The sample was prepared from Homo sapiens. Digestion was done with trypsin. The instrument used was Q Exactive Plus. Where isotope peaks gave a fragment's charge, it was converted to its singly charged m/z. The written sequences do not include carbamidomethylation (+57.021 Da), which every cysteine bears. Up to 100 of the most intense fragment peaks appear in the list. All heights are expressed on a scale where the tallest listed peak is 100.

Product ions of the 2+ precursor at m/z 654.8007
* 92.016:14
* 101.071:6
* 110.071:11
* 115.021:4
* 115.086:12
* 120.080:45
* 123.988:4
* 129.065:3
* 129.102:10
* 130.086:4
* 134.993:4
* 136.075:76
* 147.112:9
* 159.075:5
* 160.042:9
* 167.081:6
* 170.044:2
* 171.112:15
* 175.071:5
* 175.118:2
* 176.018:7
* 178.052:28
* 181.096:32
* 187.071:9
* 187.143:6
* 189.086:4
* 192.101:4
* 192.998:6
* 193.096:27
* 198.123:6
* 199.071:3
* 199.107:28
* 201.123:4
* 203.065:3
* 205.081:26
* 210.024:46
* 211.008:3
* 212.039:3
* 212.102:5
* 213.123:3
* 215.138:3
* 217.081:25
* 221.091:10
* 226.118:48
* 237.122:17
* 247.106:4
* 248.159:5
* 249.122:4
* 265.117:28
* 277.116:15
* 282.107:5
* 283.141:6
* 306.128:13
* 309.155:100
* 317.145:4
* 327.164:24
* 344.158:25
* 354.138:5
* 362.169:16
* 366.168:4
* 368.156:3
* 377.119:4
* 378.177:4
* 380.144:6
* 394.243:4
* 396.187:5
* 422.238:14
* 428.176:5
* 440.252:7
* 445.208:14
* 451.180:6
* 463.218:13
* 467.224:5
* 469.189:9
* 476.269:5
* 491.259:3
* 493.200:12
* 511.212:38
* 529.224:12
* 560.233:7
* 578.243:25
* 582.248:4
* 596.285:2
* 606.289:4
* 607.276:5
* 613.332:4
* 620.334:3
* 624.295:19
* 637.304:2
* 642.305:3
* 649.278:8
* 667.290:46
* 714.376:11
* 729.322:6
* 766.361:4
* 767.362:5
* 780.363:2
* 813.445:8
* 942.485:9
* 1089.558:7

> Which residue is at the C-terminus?
Residue: alanine (A).

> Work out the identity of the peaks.
y(2) (205.081), y(3) (306.128), y(4) (469.189), y(6) (667.290), b(2) (203.065), b(4) (428.176), b(5) (529.224), b(6) (642.305), y(2)-H2O (187.071), y(4)-H2O (451.180), y(6)-H2O (649.278), b(3)-H2O (282.107), b(5)-H2O (511.212), b(6)-H2O (624.295), a(2) (175.071), int(PQT-H2O) (309.155), int(PQT) (327.164), int(PTY-H2O) (344.158), int(PTY) (362.169), int(YTD) (380.144), int(PTYT) (463.218), int(PTYTD) (578.243), Imm-Q (101.071), Imm-Y (136.075)

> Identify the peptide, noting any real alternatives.
- DSPQTIPTYTDA, confident

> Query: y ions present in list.
y2, y3, y4 and y6.

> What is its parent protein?
Caspase-14 (CASP14, P31944), residues 154 to 165.